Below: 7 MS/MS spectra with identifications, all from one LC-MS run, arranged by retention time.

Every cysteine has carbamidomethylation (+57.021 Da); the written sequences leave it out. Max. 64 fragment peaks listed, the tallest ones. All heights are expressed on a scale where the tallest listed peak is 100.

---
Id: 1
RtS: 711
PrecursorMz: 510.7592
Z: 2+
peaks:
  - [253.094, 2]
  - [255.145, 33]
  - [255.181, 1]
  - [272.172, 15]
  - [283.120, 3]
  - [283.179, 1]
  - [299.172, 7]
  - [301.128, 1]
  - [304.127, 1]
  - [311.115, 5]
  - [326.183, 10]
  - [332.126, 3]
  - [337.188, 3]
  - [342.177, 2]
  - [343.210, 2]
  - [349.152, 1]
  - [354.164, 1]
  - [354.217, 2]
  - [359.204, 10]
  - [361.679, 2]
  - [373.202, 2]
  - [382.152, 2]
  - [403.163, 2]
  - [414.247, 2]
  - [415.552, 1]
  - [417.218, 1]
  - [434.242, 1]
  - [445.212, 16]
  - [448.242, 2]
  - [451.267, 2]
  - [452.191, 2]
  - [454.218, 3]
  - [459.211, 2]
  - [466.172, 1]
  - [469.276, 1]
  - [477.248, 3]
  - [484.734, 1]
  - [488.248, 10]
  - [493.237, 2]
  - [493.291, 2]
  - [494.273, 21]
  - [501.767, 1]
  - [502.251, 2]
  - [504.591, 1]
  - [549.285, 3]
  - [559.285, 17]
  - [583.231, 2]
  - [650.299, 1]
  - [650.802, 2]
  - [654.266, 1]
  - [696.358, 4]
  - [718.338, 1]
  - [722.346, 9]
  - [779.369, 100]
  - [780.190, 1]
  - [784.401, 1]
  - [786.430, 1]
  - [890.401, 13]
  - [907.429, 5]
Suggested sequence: LQGYAESPR
P(correct): 0.99
Also possible: none
Chemical formula: C44H69N13O15
Precursor error: +0.2 ppm
Peak identities: 779.369 y7; 255.145 y2-NH3; 559.285 y5; 445.212 b4-NH3; 272.172 y2; 890.401 y8-NH3; 359.204 y3; 488.248 y4; 722.346 y6; 299.172 b3; 907.429 y8; 454.218 y8^2; 502.251 precursor-NH3^2; 342.177 y3-NH3; 361.679 y6^2; 349.152 int QGY

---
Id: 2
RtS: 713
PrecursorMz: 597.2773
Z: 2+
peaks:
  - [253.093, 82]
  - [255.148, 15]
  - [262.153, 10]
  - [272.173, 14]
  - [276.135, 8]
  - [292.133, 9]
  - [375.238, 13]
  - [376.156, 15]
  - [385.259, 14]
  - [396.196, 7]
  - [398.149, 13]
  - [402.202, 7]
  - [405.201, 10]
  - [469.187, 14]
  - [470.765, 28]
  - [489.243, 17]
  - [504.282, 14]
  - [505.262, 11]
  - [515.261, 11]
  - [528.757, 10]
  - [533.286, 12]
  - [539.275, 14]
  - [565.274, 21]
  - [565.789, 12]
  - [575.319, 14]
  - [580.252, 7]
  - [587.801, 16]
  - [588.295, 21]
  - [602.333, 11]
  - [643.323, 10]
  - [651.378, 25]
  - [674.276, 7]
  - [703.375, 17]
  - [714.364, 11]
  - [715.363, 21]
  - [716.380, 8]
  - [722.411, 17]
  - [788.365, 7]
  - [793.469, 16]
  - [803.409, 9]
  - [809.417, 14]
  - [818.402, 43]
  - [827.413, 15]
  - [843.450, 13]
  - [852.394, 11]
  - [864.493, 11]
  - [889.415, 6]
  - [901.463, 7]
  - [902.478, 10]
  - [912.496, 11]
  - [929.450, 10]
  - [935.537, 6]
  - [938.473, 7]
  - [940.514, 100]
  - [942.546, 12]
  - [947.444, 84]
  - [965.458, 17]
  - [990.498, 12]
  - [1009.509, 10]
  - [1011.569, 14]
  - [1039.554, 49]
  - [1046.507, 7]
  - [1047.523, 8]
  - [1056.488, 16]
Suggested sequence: M[Oxidation]VEDQAELSR
P(correct): 0.99
Also possible: none
Chemical formula: C47H80N14O20S
Precursor error: +0.5 ppm
Peak identities: 947.444 y8; 818.402 y7; 703.375 y6; 376.156 b3; 575.319 y5; 504.282 y4; 375.238 y3; 929.450 y8-H2O; 262.153 y2; 1046.507 y9

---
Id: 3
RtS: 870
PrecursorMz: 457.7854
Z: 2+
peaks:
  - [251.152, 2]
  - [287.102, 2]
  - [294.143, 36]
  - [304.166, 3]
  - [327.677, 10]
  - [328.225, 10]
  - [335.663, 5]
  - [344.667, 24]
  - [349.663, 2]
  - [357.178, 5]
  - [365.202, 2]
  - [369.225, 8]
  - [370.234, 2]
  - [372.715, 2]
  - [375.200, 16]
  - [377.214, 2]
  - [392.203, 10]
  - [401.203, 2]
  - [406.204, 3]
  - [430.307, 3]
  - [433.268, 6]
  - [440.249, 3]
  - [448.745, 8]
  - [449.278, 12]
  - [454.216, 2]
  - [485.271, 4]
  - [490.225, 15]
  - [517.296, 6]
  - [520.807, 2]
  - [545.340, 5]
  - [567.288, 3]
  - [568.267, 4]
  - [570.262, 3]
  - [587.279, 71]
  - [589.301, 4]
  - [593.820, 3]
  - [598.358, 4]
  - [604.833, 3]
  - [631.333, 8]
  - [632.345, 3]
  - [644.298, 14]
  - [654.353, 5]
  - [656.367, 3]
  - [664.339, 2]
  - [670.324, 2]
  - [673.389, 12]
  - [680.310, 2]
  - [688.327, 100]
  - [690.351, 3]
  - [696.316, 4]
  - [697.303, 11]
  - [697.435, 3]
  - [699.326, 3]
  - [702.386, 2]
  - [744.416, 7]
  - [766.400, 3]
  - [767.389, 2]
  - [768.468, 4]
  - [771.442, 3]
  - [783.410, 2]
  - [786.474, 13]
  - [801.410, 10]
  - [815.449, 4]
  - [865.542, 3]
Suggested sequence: KLQDLVAK
P(correct): 0.90
Also possible: none
Chemical formula: C41H75N11O12
Precursor error: -3.7 ppm
Peak identities: 786.474 y7; 449.278 precursor-NH3^2; 673.389 y6; 545.340 y5; 598.358 b5; 768.468 b7; 485.271 b4; 697.435 b6; 656.367 y6-NH3; 430.307 y4
Likely also present: LITPDEAR [z=2] - 328.225 b3; 375.200 y3; 490.225 y4; 587.279 y5; 688.327 y6; 801.410 y7

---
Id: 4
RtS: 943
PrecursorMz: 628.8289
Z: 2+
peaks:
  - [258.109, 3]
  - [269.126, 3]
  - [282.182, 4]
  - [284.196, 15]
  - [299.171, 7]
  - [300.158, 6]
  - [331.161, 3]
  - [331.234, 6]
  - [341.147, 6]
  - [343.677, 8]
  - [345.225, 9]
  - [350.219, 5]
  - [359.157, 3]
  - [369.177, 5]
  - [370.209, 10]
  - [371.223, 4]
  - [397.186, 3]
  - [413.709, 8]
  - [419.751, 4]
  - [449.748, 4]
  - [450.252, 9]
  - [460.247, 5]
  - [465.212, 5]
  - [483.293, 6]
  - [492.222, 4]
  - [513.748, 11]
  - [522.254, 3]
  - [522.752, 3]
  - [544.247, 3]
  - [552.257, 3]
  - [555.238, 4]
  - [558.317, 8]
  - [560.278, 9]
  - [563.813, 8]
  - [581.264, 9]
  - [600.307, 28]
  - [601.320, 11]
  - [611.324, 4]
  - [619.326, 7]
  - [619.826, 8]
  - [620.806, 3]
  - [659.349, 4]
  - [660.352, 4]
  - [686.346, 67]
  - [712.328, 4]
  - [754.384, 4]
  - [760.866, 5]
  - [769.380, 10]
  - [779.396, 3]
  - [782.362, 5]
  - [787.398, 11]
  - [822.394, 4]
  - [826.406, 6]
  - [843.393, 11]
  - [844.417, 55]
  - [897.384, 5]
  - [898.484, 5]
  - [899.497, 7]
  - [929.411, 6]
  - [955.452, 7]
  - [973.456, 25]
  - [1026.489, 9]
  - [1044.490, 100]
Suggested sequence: LVAEGTPEDVAR
P(correct): 0.99
Also possible: none
Chemical formula: C53H89N15O20
Precursor error: +1.9 ppm
Peak identities: 1044.490 y10; 686.346 y6; 844.417 y8; 973.456 y9; 284.196 b3; 787.398 y7; 513.748 y10-H2O^2; 769.380 y7-H2O; 1026.489 y10-H2O; 345.225 y3; 343.677 y6^2; 619.826 precursor-H2O^2; 413.709 y8-H2O^2; 955.452 y9-H2O; 300.158 int VAE; 826.406 y8-H2O; 460.247 y4; 359.157 int AEGT; 258.109 int AEG; 522.752 y10^2; 779.396 b8-H2O

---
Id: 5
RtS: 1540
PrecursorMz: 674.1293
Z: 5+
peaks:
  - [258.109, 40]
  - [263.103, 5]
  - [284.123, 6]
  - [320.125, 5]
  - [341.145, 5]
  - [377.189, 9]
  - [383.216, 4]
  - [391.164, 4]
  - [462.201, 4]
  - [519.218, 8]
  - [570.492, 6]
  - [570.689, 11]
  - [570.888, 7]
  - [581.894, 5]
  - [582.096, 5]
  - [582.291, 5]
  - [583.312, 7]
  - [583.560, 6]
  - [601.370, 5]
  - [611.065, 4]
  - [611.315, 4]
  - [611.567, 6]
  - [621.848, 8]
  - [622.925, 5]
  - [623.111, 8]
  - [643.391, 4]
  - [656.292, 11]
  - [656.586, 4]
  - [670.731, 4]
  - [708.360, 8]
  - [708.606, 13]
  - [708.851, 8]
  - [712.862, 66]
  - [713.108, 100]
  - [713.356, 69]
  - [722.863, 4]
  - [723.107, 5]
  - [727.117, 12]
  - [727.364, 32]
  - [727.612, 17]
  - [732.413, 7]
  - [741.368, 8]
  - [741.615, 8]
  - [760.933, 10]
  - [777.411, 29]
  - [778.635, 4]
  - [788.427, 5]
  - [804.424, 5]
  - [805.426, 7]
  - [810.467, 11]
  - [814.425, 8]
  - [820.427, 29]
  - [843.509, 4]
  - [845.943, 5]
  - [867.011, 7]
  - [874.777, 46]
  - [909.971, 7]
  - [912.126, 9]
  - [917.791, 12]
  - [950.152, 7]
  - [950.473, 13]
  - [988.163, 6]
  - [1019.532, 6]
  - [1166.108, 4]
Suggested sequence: AADFGGPEYEGCNEHLVLTRPELVESIHAR
P(correct): 0.90
Also possible: none
Chemical formula: C146H224N42O48S
Precursor error: +0.1 ppm
Peak identities: 874.777 y22^3; 258.109 b3; 820.427 y21^3; 777.411 y20^3; 917.791 y23^3; 810.467 y14^2; 760.933 y13^2; 519.218 b6; 950.152 y24^3; 867.011 y15^2; 988.163 y26^3; 284.123 int GPE; 341.145 int GGPE; 320.125 int DFG; 670.731 precursor-NH3^5; 462.201 b5; 383.216 y3; 391.164 int ADFG

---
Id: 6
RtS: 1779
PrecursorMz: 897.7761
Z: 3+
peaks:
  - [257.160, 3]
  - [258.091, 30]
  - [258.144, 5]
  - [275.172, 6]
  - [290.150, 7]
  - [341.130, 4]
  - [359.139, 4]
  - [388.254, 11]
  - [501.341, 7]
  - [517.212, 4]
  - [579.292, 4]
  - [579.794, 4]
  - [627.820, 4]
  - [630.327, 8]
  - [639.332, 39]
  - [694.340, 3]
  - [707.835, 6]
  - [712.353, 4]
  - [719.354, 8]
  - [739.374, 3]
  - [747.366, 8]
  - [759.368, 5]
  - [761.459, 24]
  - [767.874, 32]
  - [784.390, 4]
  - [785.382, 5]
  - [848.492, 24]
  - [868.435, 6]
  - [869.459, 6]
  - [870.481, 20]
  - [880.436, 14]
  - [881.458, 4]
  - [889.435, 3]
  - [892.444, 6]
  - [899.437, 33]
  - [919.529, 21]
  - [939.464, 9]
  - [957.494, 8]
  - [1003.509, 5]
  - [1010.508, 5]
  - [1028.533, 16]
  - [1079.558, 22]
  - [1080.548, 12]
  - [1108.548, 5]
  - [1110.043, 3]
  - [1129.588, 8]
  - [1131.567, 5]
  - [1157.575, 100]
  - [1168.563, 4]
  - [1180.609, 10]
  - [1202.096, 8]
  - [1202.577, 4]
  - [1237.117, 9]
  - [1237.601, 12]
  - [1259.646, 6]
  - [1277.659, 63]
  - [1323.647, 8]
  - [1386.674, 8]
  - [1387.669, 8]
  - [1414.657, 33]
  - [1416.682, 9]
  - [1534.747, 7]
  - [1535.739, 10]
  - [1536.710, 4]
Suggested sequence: FAAWDRPLAEPCPTCASPYLLQK
P(correct): 0.99
Also possible: none
Chemical formula: C122H183N31O34S2
Precursor error: +3.0 ppm
Peak identities: 1157.575 b10; 1277.659 y11; 639.332 y11^2; 1414.657 b12; 767.874 y13^2; 258.091 int PC; 761.459 y6; 848.492 y7; 1079.558 y9; 919.529 y8; 1028.533 b9; 1237.601 b11-NH3; 388.254 y3; 1535.739 y13 isotope; 1180.609 y10; 1237.117 y21^2; 957.494 b8; 1129.588 a10; 1387.669 a12 isotope; 747.366 b6; 719.354 y12^2; 630.327 y11-H2O^2; 1386.674 a12; 1534.747 y13; 290.150 b3; 501.341 y4; 1259.646 y11-H2O; 275.172 y2; 707.835 b12^2; 1108.548 y19^2; 759.368 y13-NH3^2; 258.144 y2-NH3; 359.139 int CPT; 341.130 int CPT-H2O; 517.212 int PTCAS; 579.794 b10^2 isotope; 579.292 b10^2; 627.820 b11^2; 257.160 y2-H2O

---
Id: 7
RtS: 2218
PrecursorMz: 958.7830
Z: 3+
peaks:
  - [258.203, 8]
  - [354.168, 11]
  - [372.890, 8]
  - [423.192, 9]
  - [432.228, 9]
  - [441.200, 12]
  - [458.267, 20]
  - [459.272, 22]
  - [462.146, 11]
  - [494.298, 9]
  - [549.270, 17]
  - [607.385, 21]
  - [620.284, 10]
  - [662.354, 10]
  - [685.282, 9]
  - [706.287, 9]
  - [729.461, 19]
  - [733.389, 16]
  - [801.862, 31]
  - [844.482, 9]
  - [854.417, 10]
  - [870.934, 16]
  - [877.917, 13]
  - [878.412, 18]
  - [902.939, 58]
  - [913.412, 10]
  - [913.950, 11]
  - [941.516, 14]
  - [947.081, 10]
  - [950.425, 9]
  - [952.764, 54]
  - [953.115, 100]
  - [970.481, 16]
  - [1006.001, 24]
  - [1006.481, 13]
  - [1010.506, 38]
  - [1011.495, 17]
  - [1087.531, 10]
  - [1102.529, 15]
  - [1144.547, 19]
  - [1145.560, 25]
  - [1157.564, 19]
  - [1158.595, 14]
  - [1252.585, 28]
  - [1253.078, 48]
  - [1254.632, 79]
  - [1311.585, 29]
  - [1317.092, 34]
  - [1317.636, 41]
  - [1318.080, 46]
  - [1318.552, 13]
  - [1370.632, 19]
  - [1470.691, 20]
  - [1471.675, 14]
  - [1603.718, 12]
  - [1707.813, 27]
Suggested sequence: QLESEDYALAHFTDPFGGYALCELK
P(correct): 0.90
Also possible: none
Chemical formula: C130H188N30O42S
Precursor error: +1.9 ppm
Peak identities: 953.115 precursor-NH3^3; 1254.632 y11; 952.764 precursor-H2O^3; 1253.078 y22^2 isotope; 1010.506 y9; 1317.092 y23^2; 801.862 b14-H2O^2; 1252.585 y22^2; 1470.691 y13; 1157.564 y10; 1144.547 y20^2; 878.412 y15^2 isotope; 549.270 y4; 733.389 y6; 877.917 y15^2; 1603.718 b14-NH3; 441.200 b4-NH3; 354.168 b3-NH3; 620.284 b11-H2O^2; 662.354 y5

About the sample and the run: The sample derives from Myxococcus xanthus DK 1622. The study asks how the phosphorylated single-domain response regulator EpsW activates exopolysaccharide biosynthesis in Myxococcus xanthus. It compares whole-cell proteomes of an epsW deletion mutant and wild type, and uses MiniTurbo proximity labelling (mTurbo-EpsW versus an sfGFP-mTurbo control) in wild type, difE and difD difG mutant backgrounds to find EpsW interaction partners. Conditions of this sample: strain: DK1622 background; material: cells. Proteins were cut into peptides with trypsin. MS/MS on Orbitrap Exploris 480, fragmentation by HCD.